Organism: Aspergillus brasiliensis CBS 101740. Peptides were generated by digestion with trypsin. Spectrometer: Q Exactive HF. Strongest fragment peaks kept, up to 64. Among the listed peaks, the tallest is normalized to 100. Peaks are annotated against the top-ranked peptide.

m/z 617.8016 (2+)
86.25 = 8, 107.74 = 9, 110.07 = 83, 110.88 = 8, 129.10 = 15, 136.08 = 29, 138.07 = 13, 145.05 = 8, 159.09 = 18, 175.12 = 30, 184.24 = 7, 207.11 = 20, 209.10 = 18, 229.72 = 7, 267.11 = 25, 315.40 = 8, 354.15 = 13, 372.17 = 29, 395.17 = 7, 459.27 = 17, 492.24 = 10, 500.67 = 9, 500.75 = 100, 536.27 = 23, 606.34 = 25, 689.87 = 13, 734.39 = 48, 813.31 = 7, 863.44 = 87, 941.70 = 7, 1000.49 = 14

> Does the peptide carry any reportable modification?
Negative.

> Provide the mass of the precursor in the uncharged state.
Neutral mass = 2 × (m/z − 1.00728) = 1233.589 Da.

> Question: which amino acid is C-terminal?
That is arginine (R).

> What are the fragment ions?
175.12 → y1
459.27 → y4
606.34 → y5
734.39 → y6
863.44 → y7
1000.49 → y8
500.75 → y8++
536.27 → y9++
372.17 → b3
492.24 → y8-NH3++
354.15 → b3-H2O
207.11 → a2
209.10 → internal AH
267.11 → internal HE
110.07 → immonium H
136.08 → immonium Y

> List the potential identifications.
YAHEQFGLNR (firm, 99%)

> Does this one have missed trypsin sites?
None present.

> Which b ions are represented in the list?
b3.